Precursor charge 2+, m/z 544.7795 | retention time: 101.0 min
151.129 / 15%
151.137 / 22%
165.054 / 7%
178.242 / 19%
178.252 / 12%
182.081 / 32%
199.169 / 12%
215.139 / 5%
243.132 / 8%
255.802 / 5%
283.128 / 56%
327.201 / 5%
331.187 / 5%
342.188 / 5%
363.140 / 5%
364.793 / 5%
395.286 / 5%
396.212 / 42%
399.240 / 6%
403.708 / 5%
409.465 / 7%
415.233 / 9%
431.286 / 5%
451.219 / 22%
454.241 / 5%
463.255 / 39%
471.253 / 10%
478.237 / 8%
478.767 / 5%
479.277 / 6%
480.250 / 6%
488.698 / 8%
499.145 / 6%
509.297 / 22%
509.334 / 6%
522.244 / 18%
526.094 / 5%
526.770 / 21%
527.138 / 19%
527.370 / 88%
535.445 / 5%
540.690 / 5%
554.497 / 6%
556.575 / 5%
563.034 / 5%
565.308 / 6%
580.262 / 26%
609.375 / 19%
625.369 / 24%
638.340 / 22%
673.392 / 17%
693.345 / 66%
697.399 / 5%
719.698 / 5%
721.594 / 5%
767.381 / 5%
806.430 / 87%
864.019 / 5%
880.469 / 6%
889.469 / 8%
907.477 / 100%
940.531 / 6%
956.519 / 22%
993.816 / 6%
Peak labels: 182.08: y1 | 283.13: y2 | 396.21: y3 | 509.30: y4 | 638.34: y5 | 767.38: y6 | 880.47: y7 | 451.22: b4 | 580.26: b5 | 693.35: b6 | 806.43: b7 | 907.48: b8 | 889.47: b8-H2O | 215.14: IT internal | 243.13: LE internal
Putative peptide: [Gln->pyro-Glu]-QPLEEIITY
Assignment confidence: 99%
Modifications: cyclisation to pyroglutamate on the N-terminus
Chemical formula: C51H77N9O17
Calculated mass: 1087.5437 Da
Precursor mass error: +0.6 ppm
Explained intensity: 48%
Bonds covered: 7 of 8
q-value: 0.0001
Protein's organism: Homo sapiens
Order taken from the database: Q1-P2

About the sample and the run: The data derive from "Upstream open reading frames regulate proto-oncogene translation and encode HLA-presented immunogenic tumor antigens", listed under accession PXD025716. Biological source: Homo sapiens. Experimental condition: material: CD34-enriched hematopoietic progenitor cells from mobilized blood; clinical group: benign (no hematological malignancy); extract: HLA class I peptides (W6/32 immunoaffinity); method: nano-LC-MS/MS, Orbitrap Fusion Lumos, CID, positive. No digest: the peptides were measured without adding a protease. Fragmentation: CID.